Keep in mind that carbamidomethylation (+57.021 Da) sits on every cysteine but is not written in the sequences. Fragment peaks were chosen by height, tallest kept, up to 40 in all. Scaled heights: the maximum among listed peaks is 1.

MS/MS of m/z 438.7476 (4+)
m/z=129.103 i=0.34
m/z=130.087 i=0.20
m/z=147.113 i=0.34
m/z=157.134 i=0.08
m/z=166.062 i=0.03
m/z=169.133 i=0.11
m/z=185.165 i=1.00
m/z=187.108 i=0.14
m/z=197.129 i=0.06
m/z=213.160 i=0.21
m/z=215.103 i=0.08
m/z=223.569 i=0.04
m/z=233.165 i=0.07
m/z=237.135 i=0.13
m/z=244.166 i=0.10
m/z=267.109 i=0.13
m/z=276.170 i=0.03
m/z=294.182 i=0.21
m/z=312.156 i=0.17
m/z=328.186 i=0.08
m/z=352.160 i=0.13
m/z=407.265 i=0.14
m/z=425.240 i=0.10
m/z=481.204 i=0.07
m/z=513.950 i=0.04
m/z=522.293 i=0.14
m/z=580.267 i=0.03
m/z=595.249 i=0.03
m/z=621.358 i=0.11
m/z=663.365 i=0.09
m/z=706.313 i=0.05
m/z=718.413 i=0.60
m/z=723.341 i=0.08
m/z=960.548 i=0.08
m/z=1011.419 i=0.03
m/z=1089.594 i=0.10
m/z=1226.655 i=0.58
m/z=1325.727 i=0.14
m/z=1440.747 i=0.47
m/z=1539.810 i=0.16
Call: VLVDVHENKPVDLFK (0.99)
Chemical formula: C81H130N20O23
Calculated mass: 1750.9618 Da
Error: -0.3 ppm
Bond coverage: 12 of 14
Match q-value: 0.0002
Observed mass: 1750.961 Da
Termini: one end was not made by the enzyme
Peak annotations: {"147.11": "y(1)", "294.18": "y(2)", "407.27": "y(3)", "522.29": "y(4)", "621.36": "y(5)", "718.41": "y(6)", "960.55": "y(8)", "1089.59": "y(9)", "1226.66": "y(10)", "1325.73": "y(11)", "663.37": "y(11)^2+", "1440.75": "y(12)", "1539.81": "y(13)", "213.16": "b(2)", "129.10": "y(1)-H2O", "130.09": "y(1)-NH3", "276.17": "y(2)-H2O", "185.17": "a(2)", "169.13": "int. PV-CO", "187.11": "int. VD-CO", "197.13": "int. PV", "215.10": "int. VD", "237.14": "int. VH", "267.11": "int. HE", "312.16": "int. PVD", "328.19": "int. LVD", "352.16": "int. DVH", "425.24": "int. PVDL", "481.20": "int. DVHE"}

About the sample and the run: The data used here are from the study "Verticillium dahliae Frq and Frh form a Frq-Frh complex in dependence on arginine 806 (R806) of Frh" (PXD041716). Sample from Verticillium dahliae JR2. The digesting enzyme was trypsin. Instrument of acquisition: Q Exactive HF. Fragments with a clear isotope pattern were recalculated as singly charged ions.